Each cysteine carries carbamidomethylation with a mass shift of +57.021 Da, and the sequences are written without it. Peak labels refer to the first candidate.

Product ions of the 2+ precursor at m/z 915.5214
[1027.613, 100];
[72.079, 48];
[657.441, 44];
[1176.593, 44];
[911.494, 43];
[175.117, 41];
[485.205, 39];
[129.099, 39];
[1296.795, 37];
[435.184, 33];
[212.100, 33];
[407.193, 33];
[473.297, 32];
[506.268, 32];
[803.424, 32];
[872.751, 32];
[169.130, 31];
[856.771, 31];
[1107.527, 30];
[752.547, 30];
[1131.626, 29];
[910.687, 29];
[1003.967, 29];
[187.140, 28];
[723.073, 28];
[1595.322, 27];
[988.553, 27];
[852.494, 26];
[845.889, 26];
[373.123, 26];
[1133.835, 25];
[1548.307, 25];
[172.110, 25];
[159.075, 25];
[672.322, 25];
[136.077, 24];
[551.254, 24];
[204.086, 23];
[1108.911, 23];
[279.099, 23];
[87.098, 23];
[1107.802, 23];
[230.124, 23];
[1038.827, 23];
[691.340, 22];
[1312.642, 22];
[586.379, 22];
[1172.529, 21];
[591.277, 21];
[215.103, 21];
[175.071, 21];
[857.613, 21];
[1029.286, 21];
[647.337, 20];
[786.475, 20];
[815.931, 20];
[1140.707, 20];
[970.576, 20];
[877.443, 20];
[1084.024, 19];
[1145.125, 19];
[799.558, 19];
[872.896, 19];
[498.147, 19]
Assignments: 72.08: V immonium, 136.08: Y immonium, 279.10: b2, 407.19: a4, 435.18: b4, 591.28: b6, 657.44: y6, 672.32: b7-H2O, 786.48: y7, 803.42: b8, 970.58: y9, 1027.61: y10, 1140.71: y11, 1296.80: y13
ID: YDGVVGVLGAIEAINVLK
Certainty: 0.99
Modifications: none
Precursor error: -0.9 ppm
Explained intensity: 27%
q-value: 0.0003
Neutral mass: 1829.028 Da
Residues the ladder does not order: Y1-D2, G3-V4, A10-I11, A13-K18

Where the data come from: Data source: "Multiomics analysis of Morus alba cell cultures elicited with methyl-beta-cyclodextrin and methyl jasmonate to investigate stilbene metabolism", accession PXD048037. The sample material stems from Morus alba. Digestion of the proteins employed trypsin. The mass spectrometer used was 6550 iFunnel Q-TOF LC/MS, with CID as the fragmentation method.